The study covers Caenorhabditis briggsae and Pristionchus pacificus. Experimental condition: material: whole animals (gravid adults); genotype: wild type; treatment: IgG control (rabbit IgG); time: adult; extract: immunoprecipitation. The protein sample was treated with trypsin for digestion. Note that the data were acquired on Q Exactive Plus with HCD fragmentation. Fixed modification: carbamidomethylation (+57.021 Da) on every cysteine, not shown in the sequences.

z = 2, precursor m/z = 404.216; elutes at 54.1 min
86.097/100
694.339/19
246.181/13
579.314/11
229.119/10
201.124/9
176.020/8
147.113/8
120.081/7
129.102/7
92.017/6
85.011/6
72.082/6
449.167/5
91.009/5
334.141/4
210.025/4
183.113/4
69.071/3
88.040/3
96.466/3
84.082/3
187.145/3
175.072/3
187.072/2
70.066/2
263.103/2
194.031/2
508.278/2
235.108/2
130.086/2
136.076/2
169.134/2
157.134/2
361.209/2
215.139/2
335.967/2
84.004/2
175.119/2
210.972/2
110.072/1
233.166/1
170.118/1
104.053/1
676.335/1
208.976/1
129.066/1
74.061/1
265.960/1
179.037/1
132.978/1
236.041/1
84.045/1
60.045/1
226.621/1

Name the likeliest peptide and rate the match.
IDAFDVK
Reliability: secure, 99%
Runners-up: none

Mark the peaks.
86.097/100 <imm. L/I>
694.339/19 <y6>
246.181/13 <y2>
579.314/11 <y5>
229.119/10 <b2>
201.124/9 <a2>
176.020/8 <?>
147.113/8 <y1>
120.081/7 <imm. F>
129.102/7 <y1-18>
92.017/6 <?>
85.011/6 <?>
72.082/6 <imm. V>
449.167/5 <int DAFD>
91.009/5 <?>
334.141/4 <int DAF>
210.025/4 <?>
183.113/4 <?>
69.071/3 <?>
88.040/3 <imm. D>
96.466/3 <?>
84.082/3 <imm. K-17>
187.145/3 <?>
175.072/3 <?>
187.072/2 <int DA>
70.066/2 <?>
263.103/2 <int FD>
194.031/2 <?>
508.278/2 <y4>
235.108/2 <int FD-28>
130.086/2 <y1-17>
136.076/2 <?>
169.134/2 <?>
157.134/2 <?>
361.209/2 <y3>
215.139/2 <?>
335.967/2 <?>
84.004/2 <?>
175.119/2 <?>
210.972/2 <?>
110.072/1 <?>
233.166/1 <?>
170.118/1 <?>
104.053/1 <?>
676.335/1 <y6-18>
208.976/1 <?>
129.066/1 <?>
74.061/1 <?>
265.960/1 <?>
179.037/1 <?>
132.978/1 <?>
236.041/1 <?>
84.045/1 <?>
60.045/1 <?>
226.621/1 <?>